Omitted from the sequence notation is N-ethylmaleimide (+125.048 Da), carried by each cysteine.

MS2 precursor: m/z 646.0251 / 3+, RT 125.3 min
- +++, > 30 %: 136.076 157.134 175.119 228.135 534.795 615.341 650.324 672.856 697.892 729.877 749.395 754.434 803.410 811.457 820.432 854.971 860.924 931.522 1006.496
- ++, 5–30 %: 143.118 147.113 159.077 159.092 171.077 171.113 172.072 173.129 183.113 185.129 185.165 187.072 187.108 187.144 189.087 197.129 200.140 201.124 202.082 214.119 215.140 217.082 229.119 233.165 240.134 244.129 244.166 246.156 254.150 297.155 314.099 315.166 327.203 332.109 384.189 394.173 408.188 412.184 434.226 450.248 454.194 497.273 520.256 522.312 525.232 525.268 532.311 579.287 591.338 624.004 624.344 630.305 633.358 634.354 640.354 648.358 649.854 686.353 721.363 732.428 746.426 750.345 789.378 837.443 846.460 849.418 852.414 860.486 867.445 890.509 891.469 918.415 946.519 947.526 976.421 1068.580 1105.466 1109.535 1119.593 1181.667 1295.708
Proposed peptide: AGVSNLVNIHAQVTGQSIK, very strong, 99%
Elemental formula: C83H142N26O27
Intensity explained: 38%
Bonds covered: 13 of 18
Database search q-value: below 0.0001
Protein: Tryptophan--tRNA ligase, mitochondrial (TrpRS-m, Q9VVL8)
Location: 316-334
Order not fixed by the main ion series: A1-V3, G15-I18
Peak assignments:
147.113 y1
532.311 y5
633.358 y6
732.428 y7
860.486 y8
931.522 y9
1068.580 y10
534.795 y10^2
1181.667 y11
591.338 y11^2
1295.708 y12
648.358 y12^2
697.892 y13^2
754.434 y14^2
811.457 y15^2
854.971 y16^2
228.135 b3
315.166 b4
615.341 y6-18
846.460 y16-17^2
297.155 b4-18
412.184 b5-17
525.268 b6-17
200.140 a3
640.354 parent-17^3
244.129 GVS internal
327.203 NLV internal
Probably co-isolated: GNLDAAVAEFQR/2 at m/z 645.83, with b2 172.072, y1 175.119, y3 450.248, y4 579.287, y5 650.324, y6 749.395, y7 820.432, y8 891.469, y9 1006.496

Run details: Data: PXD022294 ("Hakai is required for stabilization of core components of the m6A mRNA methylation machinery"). The origin of the sample is Drosophila melanogaster. Sample details: strain: S2R+; material: cells; genotype: control knockdown (lacZ dsRNA). Cleavage enzyme: trypsin. Instrument and fragmentation method: Q Exactive Plus, HCD.